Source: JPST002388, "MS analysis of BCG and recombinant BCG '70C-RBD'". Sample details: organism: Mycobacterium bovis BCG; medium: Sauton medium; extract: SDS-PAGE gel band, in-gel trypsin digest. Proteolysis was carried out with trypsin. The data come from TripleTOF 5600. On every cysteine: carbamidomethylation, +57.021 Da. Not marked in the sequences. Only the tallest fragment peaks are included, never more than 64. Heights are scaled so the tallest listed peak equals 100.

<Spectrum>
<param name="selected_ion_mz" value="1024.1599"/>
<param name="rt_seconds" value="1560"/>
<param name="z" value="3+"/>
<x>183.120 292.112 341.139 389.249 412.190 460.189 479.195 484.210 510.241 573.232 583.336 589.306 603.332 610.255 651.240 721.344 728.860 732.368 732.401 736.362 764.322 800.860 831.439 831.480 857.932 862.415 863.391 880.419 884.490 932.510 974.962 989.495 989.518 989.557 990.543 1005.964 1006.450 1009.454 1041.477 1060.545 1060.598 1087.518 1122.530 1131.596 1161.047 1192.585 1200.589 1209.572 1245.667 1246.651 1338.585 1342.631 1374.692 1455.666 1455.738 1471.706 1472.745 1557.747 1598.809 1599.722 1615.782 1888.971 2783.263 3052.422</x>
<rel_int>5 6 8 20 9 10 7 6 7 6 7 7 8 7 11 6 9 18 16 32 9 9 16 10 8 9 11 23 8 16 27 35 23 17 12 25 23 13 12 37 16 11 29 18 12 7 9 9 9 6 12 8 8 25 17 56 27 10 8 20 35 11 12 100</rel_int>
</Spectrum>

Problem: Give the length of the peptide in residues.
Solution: Number of residues: 29.

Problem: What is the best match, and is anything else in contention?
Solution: {"QYGFGDLVELSM[Oxidation]VGSPENAAGTVEDVTLR": "99%"}

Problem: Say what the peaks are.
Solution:
- 341.139: PEN internal
- 389.249: y3
- 479.195: b4-NH3
- 603.332: y5
- 651.240: b6-NH3
- 732.401: y6
- 736.362: y14++
- 764.322: b7-NH3
- 831.439: y7
- 857.932: y17++
- 862.415: b8-H2O
- 863.391: b8-NH3
- 880.419: b8
- 932.510: y8
- 974.962: y19++
- 989.518: y9
- 1009.454: b9
- 1060.545: y10
- 1087.518: y21-NH3++
- 1122.530: b10
- 1131.596: y11
- 1209.572: b11
- 1245.667: y12
- 1246.651: y12 13C
- 1338.585: b12-H2O
- 1374.692: y13
- 1455.666: b13
- 1471.706: y14
- 1599.722: b15
- 1615.782: y16
- 2783.263: b27

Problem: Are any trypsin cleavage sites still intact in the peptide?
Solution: The peptide contains none.